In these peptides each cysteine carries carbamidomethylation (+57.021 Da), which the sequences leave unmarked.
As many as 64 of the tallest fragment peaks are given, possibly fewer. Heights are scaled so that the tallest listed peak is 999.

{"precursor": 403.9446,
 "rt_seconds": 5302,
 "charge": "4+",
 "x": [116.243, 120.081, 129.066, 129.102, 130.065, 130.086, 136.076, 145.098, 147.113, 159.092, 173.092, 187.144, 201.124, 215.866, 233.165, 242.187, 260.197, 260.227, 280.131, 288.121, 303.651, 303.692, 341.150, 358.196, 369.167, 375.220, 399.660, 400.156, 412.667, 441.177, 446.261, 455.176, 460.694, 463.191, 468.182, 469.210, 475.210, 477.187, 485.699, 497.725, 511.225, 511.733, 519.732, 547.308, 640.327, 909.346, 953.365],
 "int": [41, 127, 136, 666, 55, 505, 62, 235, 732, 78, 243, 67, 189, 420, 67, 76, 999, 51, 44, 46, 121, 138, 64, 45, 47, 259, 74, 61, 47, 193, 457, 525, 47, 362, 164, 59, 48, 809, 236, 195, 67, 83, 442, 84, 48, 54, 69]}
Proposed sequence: QNNFEDETFLDIK (prob. 90%)
Theoretical neutral mass: 1611.7417 Da | Mass error: +4.7 ppm | Explained intensity: 35% | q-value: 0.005 | Source protein: Uncharacterized protein (IGS65_000545, A0AAX1K3T2) | Protein positions: 105-117 | Protein's organism: Streptococcus mutans
Peak labels:
y1 +K: 147.113
y2 +I: 260.197
y3 +D: 375.220
y1-H2O: 129.102
y1-NH3: 130.086
y2-H2O: 242.187
y3-NH3: 358.196
imm. F: 120.081

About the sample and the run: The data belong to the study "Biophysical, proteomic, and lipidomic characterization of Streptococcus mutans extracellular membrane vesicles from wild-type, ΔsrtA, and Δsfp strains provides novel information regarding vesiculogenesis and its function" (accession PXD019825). Sample origin: Streptococcus mutans serotype C. Streptococcus mutans wild type and deletion mutants of sortase A and the 4'-phosphopantetheinyl transferase Sfp were compared. These runs are the proteomes of cytoplasmic membrane preparations from each strain. The design tests how the gene deletions change the membrane proteome. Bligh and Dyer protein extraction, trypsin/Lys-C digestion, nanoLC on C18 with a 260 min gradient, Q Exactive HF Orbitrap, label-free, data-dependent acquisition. Experimental condition: material: cytoplasmic membrane; medium: Terleckyj defined medium; genotype: wild type. Protease: trypsin. The mass spectrometer used for acquisition was Q Exactive HF.